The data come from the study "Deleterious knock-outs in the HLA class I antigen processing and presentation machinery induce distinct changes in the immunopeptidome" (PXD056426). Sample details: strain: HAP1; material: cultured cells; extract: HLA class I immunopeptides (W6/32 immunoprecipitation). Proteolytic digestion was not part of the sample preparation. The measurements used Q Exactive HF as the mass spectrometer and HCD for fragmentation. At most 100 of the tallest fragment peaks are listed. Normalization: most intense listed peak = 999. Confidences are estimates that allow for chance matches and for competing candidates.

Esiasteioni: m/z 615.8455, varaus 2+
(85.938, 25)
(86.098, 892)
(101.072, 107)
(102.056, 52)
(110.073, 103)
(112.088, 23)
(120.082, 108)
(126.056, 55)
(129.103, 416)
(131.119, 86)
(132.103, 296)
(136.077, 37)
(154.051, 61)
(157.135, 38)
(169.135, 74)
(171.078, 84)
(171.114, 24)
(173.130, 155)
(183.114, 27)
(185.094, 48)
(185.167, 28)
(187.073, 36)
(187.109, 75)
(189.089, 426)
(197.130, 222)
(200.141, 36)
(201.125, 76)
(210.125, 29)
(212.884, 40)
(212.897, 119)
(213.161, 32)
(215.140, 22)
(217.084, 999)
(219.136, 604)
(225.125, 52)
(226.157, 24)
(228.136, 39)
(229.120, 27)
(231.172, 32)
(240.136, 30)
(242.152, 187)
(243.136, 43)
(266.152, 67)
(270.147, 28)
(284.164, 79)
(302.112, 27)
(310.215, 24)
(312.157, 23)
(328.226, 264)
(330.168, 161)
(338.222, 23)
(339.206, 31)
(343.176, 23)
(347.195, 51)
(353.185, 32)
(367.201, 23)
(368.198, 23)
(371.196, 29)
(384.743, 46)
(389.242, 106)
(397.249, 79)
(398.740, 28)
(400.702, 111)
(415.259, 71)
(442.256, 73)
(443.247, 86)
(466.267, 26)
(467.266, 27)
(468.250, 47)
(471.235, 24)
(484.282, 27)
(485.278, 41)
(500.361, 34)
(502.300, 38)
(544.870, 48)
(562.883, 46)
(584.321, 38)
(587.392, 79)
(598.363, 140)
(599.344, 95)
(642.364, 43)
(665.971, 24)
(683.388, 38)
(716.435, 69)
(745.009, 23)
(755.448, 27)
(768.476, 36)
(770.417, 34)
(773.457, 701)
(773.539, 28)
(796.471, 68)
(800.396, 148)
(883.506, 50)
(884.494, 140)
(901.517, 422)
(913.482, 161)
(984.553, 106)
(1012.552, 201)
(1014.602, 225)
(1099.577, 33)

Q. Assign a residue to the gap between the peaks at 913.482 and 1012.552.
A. A gap of 99.070 fits valine (V), residue mass 99.068.

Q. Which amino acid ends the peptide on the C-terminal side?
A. L/I (leucine or isoleucine).

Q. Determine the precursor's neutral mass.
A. Mass (neutral) 1229.676 Da, computed as (m/z − 1.00728) × 2.

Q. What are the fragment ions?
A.
132.103,y1 +L
219.136,y2 +S
587.392,y5 +RIV
716.435,y6 +E
773.457,y7 +G
901.517,y8 +Q
1014.602,y9 +L
217.084,b2 +SE
330.168,b3 +L
800.396,b7
400.702,b7^2+
913.482,b8 +I
1012.552,b9 +V
1099.577,b10 +S
201.125,y2-18
755.448,y7-18
883.506,y8-18
884.494,y8-17
442.256,y8-18^2+
312.157,b3-18
189.089,a2
984.553,a9
185.167,int IV-28
187.073,int GE
187.109,int VS
213.161,int IV
215.140,int EL-28
225.125,int EL-18
242.152,int LQ
243.136,int EL
343.176,int GER
353.185,int ELQ-18
371.196,int ELQ
471.235,int QGER
86.098,immonium L/I
101.072,immonium Q
102.056,immonium E
112.088,immonium R-17

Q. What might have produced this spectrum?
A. SELQGERIVSL
How sure: confident

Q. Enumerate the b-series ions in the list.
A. b2, b3, b7, b8, b9 and b10.

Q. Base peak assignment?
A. The signal at m/z 217.084 is annotated b2: the first 2 residues (SE), charge 1+.

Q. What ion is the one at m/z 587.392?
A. That's y5 at m/z 587.392, in other words the last 5 residues (RIVSL), charge 1+.